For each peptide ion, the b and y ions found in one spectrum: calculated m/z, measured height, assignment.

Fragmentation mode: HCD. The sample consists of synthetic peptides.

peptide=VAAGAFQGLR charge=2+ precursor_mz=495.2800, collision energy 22
171.113;100 b2, 175.119;6 y1, 242.150;28 b3, 288.203;2 y2, 299.171;11 b4, 310.679;2 y5++,
345.224;17 y3, 346.198;3 y6++, 370.208;18 b5, 374.709;4 y7++, 410.227;88 y8++, 445.746;26 y9++,
473.283;19 y4, 517.277;5 b6, 620.352;40 y5, 645.336;4 b7, 691.389;14 y6, 748.410;48 y7,
815.441;2 b9, 819.447;92 y8, 890.484;18 y9

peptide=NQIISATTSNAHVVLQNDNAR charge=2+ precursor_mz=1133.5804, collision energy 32
175.119;12 y1, 243.109;100 b2, 246.156;4 y2, 356.193;80 b3, 360.199;25 y3, 469.277;14 b4,
475.226;6 y4, 556.309;4 b5, 589.269;16 y5, 717.327;24 y6, 719.363;2 y13++, 820.411;6 y15++,
830.411;37 y7, 855.930;6 y16++, 899.446;16 y17++, 929.480;45 y8, 955.988;12 y18++, 1012.530;10 y19++,
1028.548;22 y9, 1101.553;6 b11, 1165.607;25 y10, 1236.644;16 y11, 1238.612;12 b12, 1337.681;10 b13,
1350.687;12 y12, 1436.749;10 b14, 1437.719;24 y13, 1538.767;16 y14, 1549.833;4 b15, 1639.815;16 y15,
1677.892;2 b16, 1710.852;10 y16, 1797.884;24 y17, 1906.962;2 b18, 1910.968;10 y18

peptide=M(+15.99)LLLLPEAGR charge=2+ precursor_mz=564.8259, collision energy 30
232.140;2 y2, 261.127;51 b2, 303.178;7 y3, 321.682;2 y6++, 374.211;77 b3, 432.220;2 y4,
487.295;23 b4, 529.273;100 y5, 600.379;6 b5, 642.357;59 y6, 755.441;92 y7, 868.525;68 y8,
981.609;5 y9

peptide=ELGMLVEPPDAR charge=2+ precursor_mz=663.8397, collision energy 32
175.119;5 y1, 243.134;7 b2, 246.156;34 y2, 300.155;21 b3, 361.183;2 y3, 431.196;10 b4,
458.236;3 y4, 544.280;4 b5, 555.289;100 y5, 643.348;2 b6, 684.331;36 y6, 783.400;51 y7,
896.484;33 y8, 1027.524;5 y9, 1084.546;20 y10

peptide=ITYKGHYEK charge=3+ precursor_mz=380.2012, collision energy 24
147.113;8 y1, 215.139;8 b2, 276.155;2 y2, 381.201;12 y6++, 439.219;6 y3, 462.732;41 y7++,
496.745;2 b8++, 513.256;100 y8++, 633.299;31 y5, 761.394;21 y6

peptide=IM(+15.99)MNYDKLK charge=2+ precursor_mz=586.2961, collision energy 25
147.113;19 y1, 260.197;9 y2, 261.127;35 b2, 388.292;14 y3, 392.167;7 b3, 456.236;5 y7++,
503.319;5 y4, 506.210;4 b4, 513.243;2 b8++, 529.754;72 y8++, 666.382;9 y5, 669.273;3 b5,
780.425;20 y6, 784.300;7 b6, 911.466;100 y7, 1025.479;12 b8, 1058.501;12 y8

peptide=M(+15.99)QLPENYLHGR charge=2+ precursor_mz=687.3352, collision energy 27
175.119;2 y1, 232.140;8 y2, 276.101;41 b2, 369.199;9 y3, 389.185;45 b3, 482.283;4 y4,
493.246;9 y8++, 549.788;8 y9++, 645.347;3 y5, 759.390;4 y6, 888.432;3 y7, 892.387;1 b7,
985.485;100 y8, 1098.569;17 y9, 1142.530;3 b9, 1226.628;2 y10